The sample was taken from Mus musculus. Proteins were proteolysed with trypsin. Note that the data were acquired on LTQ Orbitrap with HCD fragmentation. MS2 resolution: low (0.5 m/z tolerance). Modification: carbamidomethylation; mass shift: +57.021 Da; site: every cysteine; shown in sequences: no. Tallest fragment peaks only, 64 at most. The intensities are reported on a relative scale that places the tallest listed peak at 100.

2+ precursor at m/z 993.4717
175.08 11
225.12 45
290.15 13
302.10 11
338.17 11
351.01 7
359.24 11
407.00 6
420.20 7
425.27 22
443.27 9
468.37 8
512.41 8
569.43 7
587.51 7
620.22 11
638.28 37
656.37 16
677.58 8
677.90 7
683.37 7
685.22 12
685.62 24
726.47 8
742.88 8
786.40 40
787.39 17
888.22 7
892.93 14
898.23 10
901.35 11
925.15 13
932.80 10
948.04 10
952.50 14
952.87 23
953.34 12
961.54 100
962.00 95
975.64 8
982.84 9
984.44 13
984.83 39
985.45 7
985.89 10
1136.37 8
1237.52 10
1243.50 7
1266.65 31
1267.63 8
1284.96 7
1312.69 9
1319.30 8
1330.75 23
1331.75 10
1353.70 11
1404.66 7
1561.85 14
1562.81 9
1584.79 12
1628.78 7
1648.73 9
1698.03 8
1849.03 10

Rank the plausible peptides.
1. HSLSGSSPGM[Oxidation]KDTPQTPSR, 98%

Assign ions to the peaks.
- 175.08: y1
- 225.12: b2
- 338.17: b3
- 359.24: y3
- 407.00: b4-H2O
- 425.27: b4
- 443.27: y4-NH3
- 569.43: b6
- 638.28: b7-H2O
- 656.37: b7
- 685.62: y6
- 786.40: y7
- 787.39: y7 iso1
- 901.35: y8
- 925.15: y18^2
- 984.83: precursor-H2O^2
- 1312.69: y12-H2O
- 1330.75: y12
- 1331.75: y12 iso1
- 1561.85: y15
- 1562.81: y15 iso1
- 1648.73: y16
- 1849.03: y18

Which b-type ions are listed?
b2, b3, b4, b6 and b7.

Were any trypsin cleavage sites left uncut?
1; cleavage was missed after K11.